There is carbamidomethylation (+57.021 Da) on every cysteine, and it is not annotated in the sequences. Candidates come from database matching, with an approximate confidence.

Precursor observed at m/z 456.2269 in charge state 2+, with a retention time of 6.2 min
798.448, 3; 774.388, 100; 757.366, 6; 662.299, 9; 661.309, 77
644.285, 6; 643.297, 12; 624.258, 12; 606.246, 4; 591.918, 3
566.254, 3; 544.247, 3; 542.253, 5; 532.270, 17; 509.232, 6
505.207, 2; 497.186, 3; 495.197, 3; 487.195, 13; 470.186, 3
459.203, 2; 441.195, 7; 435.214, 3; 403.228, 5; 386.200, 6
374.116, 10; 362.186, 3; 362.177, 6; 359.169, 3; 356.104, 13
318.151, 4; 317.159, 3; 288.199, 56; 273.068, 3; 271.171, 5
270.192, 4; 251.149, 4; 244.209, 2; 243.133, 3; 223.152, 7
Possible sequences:
1) HLEEDLR 99%
Modifications: none
Formula: C38H62N12O14
Theoretical neutral mass: 910.4508 Da
Share of listed intensity explained: 82%
Bonds covered: 5 of 6
Precursor neutral mass: 910.439 Da
Stretches of unproven order: L6-R7
Ion assignments: y2 = 288.199, y3 = 403.228, y4 = 532.270, y5 = 661.309, y6 = 774.388, b2 = 251.149, b4 = 509.232, b5 = 624.258, y2-H2O = 270.192, y2-NH3 = 271.171, y3-NH3 = 386.200, y5-H2O = 643.297, y5-NH3 = 644.285, y6-NH3 = 757.366, b3-H2O = 362.177, b5-H2O = 606.246, a2 = 223.152, LE internal = 243.133, EED-H2O internal = 356.104, EED internal = 374.116

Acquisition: Recorded for this sample: organism: Macaca fascicularis; material: sperm. Enzymatic digestion was performed using trypsin. MS/MS acquired on timsTOF Pro.